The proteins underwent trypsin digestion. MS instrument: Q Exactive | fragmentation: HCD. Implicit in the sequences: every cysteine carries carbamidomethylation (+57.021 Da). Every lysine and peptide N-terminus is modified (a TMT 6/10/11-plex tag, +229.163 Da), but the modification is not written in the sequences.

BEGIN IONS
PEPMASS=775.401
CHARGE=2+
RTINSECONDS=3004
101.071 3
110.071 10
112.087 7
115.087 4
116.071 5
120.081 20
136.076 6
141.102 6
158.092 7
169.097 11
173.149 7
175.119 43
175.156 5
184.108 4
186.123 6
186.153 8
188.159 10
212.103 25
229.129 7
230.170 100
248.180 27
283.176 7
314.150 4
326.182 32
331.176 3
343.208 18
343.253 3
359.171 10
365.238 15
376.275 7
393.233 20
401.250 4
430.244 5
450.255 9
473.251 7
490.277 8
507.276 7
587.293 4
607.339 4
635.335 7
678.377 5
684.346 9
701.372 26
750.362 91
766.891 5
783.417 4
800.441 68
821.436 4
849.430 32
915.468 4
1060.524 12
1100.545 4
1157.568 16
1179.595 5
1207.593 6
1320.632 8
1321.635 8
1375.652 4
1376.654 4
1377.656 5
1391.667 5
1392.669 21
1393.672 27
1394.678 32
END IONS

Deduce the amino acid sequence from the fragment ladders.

The precursor sits at m/z 775.401 with charge 2+, so the neutral mass is 1548.787 Da.

With water plus a proton (19.018) as the starting point, the y ladder from the C-terminus reads:
y1 175.119: +156.101 = R
y3 343.208: +168.089 = a gap that fits A + P (order open)
y4 490.277: +147.069 = F
y6 701.372: +211.095 = a gap that fits N + P (order open)
y7 800.441: +99.069 = V
y8 915.468: +115.027 = D
y10 1100.545: +185.077 = a gap that fits A + N, or G + Q (order open)
y11 1157.568: +57.023 = G
End of the y ladder to MH+: 392.23 = Y with the terminal +229.16

b-ion ladder, read starting at the N-terminus, from a single proton (1.007):
b1 393.233: +392.226 = Y with the terminal +229.16
b2 450.255: +57.022 = G
b3 507.276: +57.021 = G
b4 635.335: +128.059 = Q
b5 750.362: +115.027 = D
b6 849.430: +99.068 = V
b8 1060.524: +211.094 = a gap that fits N + P (order open)
b9 1207.593: +147.069 = F
Subtracting water and the last b ion from MH+: 324.19 = an unread stretch

So far the sequence reads YGGQDV(211.094 Da)F(168.089 Da)R, with masses in place of the unread parts.

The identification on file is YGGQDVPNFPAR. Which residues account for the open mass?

211.094 Da is PN, whose residues add up to 211.096.
168.089 Da is PA, whose residues add up to 168.090.
Its calculated mass is 1548.789 Da, and the precursor gives 1548.787.

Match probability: 99%
Annotation:
| m/z | ion |
|---|---|
| 175.119 | y1+ |
| 343.208 | y3+ |
| 490.277 | y4+ |
| 701.372 | y6+ |
| 800.441 | y7+ |
| 915.468 | y8+ |
| 1100.545 | y10+ |
| 1157.568 | y11+ |
| 393.233 | b1+ |
| 450.255 | b2+ |
| 507.276 | b3+ |
| 635.335 | b4+ |
| 750.362 | b5+ |
| 849.430 | b6+ |
| 1060.524 | b8+ |
| 1207.593 | b9+ |
| 158.092 | y1-NH3+ |
| 229.129 | y2-NH3+ |
| 326.182 | y3-NH3+ |
| 473.251 | y4-NH3+ |
| 587.293 | y5-NH3+ |
| 684.346 | y6-NH3+ |
| 783.417 | y7-NH3+ |
| 365.238 | a1+ |
| 607.339 | a4+ |
| 821.436 | a6+ |
| 1179.595 | a9+ |
| 766.891 | parent-NH3++ |
| 141.102 | int. PA-CO |
| 169.097 | int. PA |
| 184.108 | int. PN-CO |
| 212.103 | int. PN |
| 359.171 | int. PNF |
| 101.071 | Imm-Q |
| 112.087 | Imm-R-NH3 |
| 120.081 | Imm-F |
| 136.076 | Imm-Y |
| 230.170 | whole tag |